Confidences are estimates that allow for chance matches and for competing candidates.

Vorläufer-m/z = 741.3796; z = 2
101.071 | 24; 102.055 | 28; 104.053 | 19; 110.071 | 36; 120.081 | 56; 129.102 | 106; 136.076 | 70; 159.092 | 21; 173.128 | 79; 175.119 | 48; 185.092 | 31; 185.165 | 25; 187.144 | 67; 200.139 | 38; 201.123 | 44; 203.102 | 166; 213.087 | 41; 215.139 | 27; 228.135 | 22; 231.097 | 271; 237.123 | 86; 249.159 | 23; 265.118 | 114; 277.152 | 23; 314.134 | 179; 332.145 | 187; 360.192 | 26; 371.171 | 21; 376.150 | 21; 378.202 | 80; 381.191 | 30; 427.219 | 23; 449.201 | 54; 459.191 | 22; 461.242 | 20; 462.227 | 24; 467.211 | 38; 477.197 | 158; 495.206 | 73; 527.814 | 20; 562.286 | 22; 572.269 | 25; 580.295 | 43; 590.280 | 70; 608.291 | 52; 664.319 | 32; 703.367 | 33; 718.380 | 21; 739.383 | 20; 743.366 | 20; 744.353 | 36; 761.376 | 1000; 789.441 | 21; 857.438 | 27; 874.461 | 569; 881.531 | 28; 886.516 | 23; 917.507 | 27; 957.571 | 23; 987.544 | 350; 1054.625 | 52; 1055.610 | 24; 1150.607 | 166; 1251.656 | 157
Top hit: TETYILPSWICR
Certainty: 0.99
Alternative assignments: -
PTMs: none; Formula: C68H104N16O19S; Monoisotopic mass: 1480.7384 Da; Precursor mass error: +4.2 ppm; Backbone bonds with an ion: 7 of 11; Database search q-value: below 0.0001; Protein: PDZ/DHR/GLGF domain protein (Amuc_0175, B2ULX5); Position in protein: 322-333; Taxon: Akkermansia muciniphila; Measured neutral mass: 1480.745 Da; Residues whose order the peaks leave open: T1-E2, S8-C11
What each peak is: y1 at 175.12, y5 at 664.32, y6 at 761.38, y6++ at 381.19, y7 at 874.46, y8 at 987.54, y9 at 1150.61, y10 at 1251.66, b2 at 231.10, b3 at 332.15, b4 at 495.21, b5 at 608.29, y6-H2O at 743.37, y6-NH3 at 744.35, y7-NH3 at 857.44, b2-H2O at 213.09, b3-H2O at 314.13, b4-H2O at 477.20, b5-H2O at 590.28, b6-H2O at 703.37, a2 at 203.10, a4 at 467.21, a5 at 580.30, int(PS) at 185.09, int(TY-CO) at 237.12, int(YI-CO) at 249.16, int(TY) at 265.12, int(YI) at 277.15, int(TYI-H2O) at 360.19, int(PSW) at 371.17, int(TYI) at 378.20, imm. E at 102.06, imm. Y at 136.08, imm. W at 159.09

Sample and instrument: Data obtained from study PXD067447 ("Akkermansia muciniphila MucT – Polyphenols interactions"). This sample is of Akkermansia muciniphila ATCC BAA-835 origin. Experimental condition: strain: MucT (ATCC BAA-835); material: cells; medium: basal medium; treatment: vehicle control; time: 12 h. The sample was digested using trypsin. Spectra were acquired by HCD fragmentation; the instrument was Orbitrap Exploris 480.